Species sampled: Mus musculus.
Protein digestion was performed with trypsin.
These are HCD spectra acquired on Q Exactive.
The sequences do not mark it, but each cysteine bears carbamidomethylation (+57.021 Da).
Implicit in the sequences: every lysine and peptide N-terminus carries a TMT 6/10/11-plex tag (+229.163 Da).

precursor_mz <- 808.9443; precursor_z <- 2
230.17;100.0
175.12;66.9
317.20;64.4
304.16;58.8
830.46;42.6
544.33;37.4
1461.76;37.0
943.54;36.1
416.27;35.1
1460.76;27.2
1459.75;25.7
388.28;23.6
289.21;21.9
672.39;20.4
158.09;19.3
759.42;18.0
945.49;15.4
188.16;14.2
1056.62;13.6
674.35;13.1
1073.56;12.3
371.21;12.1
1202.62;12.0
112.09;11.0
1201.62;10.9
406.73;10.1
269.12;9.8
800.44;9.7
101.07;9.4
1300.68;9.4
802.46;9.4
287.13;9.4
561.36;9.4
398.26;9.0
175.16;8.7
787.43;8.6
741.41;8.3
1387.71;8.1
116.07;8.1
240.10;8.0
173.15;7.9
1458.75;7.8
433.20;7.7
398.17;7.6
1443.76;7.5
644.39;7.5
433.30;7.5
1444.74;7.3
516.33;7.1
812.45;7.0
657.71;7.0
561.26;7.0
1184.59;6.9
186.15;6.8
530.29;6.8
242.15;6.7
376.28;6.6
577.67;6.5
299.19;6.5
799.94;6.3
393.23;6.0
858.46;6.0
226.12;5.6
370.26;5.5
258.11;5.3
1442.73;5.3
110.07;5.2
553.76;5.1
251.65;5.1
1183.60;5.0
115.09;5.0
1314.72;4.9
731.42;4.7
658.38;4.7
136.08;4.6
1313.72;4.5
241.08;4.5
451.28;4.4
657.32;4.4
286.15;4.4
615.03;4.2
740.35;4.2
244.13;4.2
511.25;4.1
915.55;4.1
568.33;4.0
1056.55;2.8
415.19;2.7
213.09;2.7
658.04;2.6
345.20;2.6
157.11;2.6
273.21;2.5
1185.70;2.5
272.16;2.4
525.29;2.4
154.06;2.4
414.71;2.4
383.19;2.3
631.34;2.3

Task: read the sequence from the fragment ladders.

For the precursor at m/z 808.9443 in charge state 2+, the neutral mass is 1615.874 Da.

y ladder from the C-terminus, baseline water + proton = 19.018:
y1 175.12: +156.10 = R
y2 304.16: +129.04 = E
y3 433.20: +129.04 = E
y4 561.26: +128.06 = Q
y5 674.35: +113.09 = L/I
y6 787.43: +113.08 = L/I
y7 858.46: +71.03 = A
y8 945.49: +87.03 = S
y9 1073.56: +128.07 = Q
y10 1201.62: +128.06 = Q
y11 1300.68: +99.06 = V
What is left from the last y ion to MH+: 316.20 = S with the terminal +229.16

b ladder as read from the N-terminus, with a proton (1.007) as the base:
b1 317.20: +316.19 = S with the terminal +229.16
b2 416.27: +99.07 = V
b3 544.33: +128.06 = Q
b4 672.39: +128.06 = Q
b5 759.42: +87.03 = S
b6 830.46: +71.04 = A
b7 943.54: +113.08 = L/I
b8 1056.62: +113.08 = L/I
b10 1313.72: +257.10 = a gap, perhaps A + W, or C(+57.02) + P, or E + Q
MH+ minus water minus the last b ion: 285.15 = a gap, perhaps E + R, or V + W

Peptide: SVQQSALLQEER | calculated mass: 1615.873 Da. The masses do not tell L from I, so that choice is not read from the ladders.

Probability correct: 99%
Marked peaks: 175.12 -> y1; 304.16 -> y2; 433.20 -> y3; 561.26 -> y4; 674.35 -> y5; 787.43 -> y6; 858.46 -> y7; 945.49 -> y8; 1073.56 -> y9; 1201.62 -> y10; 1300.68 -> y11; 317.20 -> b1; 416.27 -> b2; 544.33 -> b3; 672.39 -> b4; 759.42 -> b5; 830.46 -> b6; 943.54 -> b7; 1056.62 -> b8; 1313.72 -> b10; 157.11 -> y1-H2O; 158.09 -> y1-NH3; 286.15 -> y2-H2O; 287.13 -> y2-NH3; 415.19 -> y3-H2O; 657.32 -> y5-NH3; 1183.60 -> y10-H2O; 1184.59 -> y10-NH3; 398.26 -> b2-H2O; 741.41 -> b5-H2O; 812.45 -> b6-H2O; 289.21 -> a1; 388.28 -> a2; 516.33 -> a3; 644.39 -> a4; 731.42 -> a5; 802.46 -> a6; 915.55 -> a7; 799.94 -> parent-H2O++; 800.44 -> parent-NH3++; 240.10 -> internal QE-H2O; 242.15 -> internal LQ; 258.11 -> internal QE; 272.16 -> internal SAL; 101.07 -> imm(Q); 112.09 -> imm(R-NH3); 230.17 -> cleaved tag; 1202.62 -> y10 isotope; 1314.72 -> b10 isotope